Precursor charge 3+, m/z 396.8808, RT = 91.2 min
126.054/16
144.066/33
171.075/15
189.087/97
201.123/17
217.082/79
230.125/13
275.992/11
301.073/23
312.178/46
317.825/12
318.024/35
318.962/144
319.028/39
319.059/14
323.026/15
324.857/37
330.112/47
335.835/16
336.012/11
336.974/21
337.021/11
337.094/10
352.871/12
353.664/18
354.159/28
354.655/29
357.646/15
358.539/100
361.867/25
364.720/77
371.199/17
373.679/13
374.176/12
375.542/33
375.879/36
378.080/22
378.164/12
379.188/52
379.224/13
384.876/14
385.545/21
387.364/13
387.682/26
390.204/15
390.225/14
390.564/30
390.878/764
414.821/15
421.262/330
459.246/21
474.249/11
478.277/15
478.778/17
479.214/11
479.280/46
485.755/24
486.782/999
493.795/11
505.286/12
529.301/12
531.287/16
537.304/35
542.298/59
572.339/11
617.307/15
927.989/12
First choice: DTMIRIFHR
Probability: 99%
Formula: C52H85N17O13S; Theoretical neutral mass: 1187.6233 Da; Precursor error: -2.3 ppm; Intensity explained: 69%; Backbone bonds with an ion: 7 of 8; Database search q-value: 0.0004; Order not shown by the fragments: H8-R9
Fragment matches: a2+ at 189.087, b2+ at 217.082, y3++ at 230.125, y2+ at 312.178, y7+++ at 324.857, b3-H2O+ at 330.112, y8+++ at 358.539, y5++ at 364.720, precursor-H2O+++ at 390.878, y6++ at 421.262, y3+ at 459.246, y7++ at 486.782, y8++ at 537.304, b5+ at 617.307

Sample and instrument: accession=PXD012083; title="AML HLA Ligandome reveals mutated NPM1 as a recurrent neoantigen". The sample was taken from Homo sapiens. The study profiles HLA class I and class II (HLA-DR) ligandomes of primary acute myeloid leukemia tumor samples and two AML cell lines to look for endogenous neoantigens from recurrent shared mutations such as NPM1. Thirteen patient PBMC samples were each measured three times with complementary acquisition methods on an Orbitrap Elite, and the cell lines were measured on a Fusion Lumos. Cell lysis, HLA class I capture with W6/32 or HLA-DR capture with L243 on Protein A Sepharose, acetic acid elution, MWCO filtration, C18 StageTip desalting; nanoLC-MS/MS on in-house C18 columns, Orbitrap Elite (patients) or Fusion Lumos (cell lines). Conditions of this sample: material: peripheral blood mononuclear cells; clinical group: acute myeloid leukemia; extract: HLA-bound peptides (immunoprecipitation). Protease digestion: not performed. Peptide fragmentation: CID.